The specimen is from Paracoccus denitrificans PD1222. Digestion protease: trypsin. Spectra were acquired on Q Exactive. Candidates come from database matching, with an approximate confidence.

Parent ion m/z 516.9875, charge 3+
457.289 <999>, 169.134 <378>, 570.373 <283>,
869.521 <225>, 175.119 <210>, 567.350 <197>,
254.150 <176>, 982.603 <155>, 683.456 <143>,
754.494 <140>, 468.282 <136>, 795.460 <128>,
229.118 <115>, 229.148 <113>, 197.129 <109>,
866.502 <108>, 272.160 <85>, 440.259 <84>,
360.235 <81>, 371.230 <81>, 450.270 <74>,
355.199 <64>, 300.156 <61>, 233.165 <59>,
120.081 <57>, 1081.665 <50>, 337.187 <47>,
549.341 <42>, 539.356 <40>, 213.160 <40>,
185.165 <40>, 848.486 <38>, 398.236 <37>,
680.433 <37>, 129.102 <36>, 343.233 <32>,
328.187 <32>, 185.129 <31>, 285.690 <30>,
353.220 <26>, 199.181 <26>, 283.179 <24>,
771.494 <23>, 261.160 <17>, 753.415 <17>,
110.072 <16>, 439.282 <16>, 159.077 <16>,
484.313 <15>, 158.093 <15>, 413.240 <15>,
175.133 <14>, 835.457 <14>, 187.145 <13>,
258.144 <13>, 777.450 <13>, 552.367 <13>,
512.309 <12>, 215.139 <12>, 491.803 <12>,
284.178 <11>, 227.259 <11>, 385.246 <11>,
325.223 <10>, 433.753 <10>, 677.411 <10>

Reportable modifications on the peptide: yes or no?
No, nothing to report.

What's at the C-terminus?
R, arginine.

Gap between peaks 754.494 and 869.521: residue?
Observed difference: 115.027. Matching residue: aspartate (D). Residue mass: 115.027.

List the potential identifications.
PVGTLVLDALLPGKR
Est. probability: 99%

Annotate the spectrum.
158.093 is y1-NH3, 159.077 is GT internal, 169.134 is a2, 175.119 is y1, 185.129 is AL internal, 185.165 is LV-CO internal, 187.145 is TL-CO internal, 197.129 is b2, 213.160 is LV internal, 215.139 is TL internal, 229.118 is LD internal, 229.148 is y4^2, 254.150 is b3, 258.144 is VGT internal, 272.160 is GTL internal, 283.179 is PGK internal, 285.690 is y5^2, 300.156 is LDA internal, 328.187 is VLD internal, 337.187 is b4-H2O, 355.199 is b4, 360.235 is y3, 371.230 is VGTL internal, 413.240 is LDAL internal, 440.259 is y4-NH3, 450.270 is b5-H2O, 457.289 is y4, 468.282 is b5, 491.803 is y9^2, 539.356 is a6, 549.341 is b6-H2O, 567.350 is b6, 570.373 is y5, 680.433 is b7, 683.456 is y6, 754.494 is y7, 777.450 is b8-H2O, 795.460 is b8, 848.486 is b9-H2O, 866.502 is b9, 869.521 is y8, 982.603 is y9, 1081.665 is y10

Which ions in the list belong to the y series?
y1, y3, y4, y5, y6, y7, y8, y9 and y10.

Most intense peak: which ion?
It is y4 at m/z 457.289: the last 4 residues (PGKR), charge 1+.

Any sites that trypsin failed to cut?
1 missed, following K14.

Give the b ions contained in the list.
b2, b3, b4, b5, b6, b7, b8 and b9.